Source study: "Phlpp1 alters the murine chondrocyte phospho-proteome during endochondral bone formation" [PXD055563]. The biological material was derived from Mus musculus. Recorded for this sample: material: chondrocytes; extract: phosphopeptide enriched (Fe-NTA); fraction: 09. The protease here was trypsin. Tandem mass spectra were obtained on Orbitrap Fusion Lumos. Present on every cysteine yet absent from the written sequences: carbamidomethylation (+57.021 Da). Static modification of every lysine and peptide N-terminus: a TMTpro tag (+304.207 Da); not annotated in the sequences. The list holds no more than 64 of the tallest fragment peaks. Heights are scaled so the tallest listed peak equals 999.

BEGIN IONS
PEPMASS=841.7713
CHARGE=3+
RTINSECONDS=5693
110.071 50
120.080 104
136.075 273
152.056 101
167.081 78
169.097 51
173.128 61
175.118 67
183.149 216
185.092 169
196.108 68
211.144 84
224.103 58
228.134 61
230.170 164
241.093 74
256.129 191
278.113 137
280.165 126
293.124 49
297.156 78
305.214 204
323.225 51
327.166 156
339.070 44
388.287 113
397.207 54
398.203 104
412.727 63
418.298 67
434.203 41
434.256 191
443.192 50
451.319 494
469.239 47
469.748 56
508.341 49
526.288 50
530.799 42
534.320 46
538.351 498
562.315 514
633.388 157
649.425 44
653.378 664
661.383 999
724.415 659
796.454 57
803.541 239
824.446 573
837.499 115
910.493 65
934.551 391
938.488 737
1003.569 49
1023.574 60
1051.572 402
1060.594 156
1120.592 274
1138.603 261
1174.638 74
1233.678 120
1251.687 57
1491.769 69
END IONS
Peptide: EQVYNISINGS[Phospho]PLADSK [0.99]
Calculated monoisotopic mass: 2522.2915 Da; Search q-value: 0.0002; Neutral mass: 2522.292 Da; Residues the ladder does not order: N9-S11
Assignments: b3 661.383 | b5 938.488 | y3 653.378 | y4 724.415 | b4 824.446 | b2 562.315 | y2 538.351 | y1 451.319 | b6 1051.572 | y6 934.551 | b7-H2O 1120.592 | Y immonium 136.075 | b7 1138.603 | internal PL-CO 183.149 | whole tag 305.214 | b1 434.256 | a3 633.388 | y8-H3PO4 1060.594 | internal YN 278.113 | b8-H2O 1233.678 | y5 837.499 | internal PL 211.144 | y9-H3PO4 1174.638 | b11-H3PO4 1491.769 | a5 910.493 | internal QV 228.134 | a6 1023.574 | a4 796.454 | b8 1251.687 | internal PLAD 397.207 | y7-H3PO4 1003.569 | a2 534.320 | internal NGS[Phospho] 339.070 | y8-H3PO4 2+ 530.799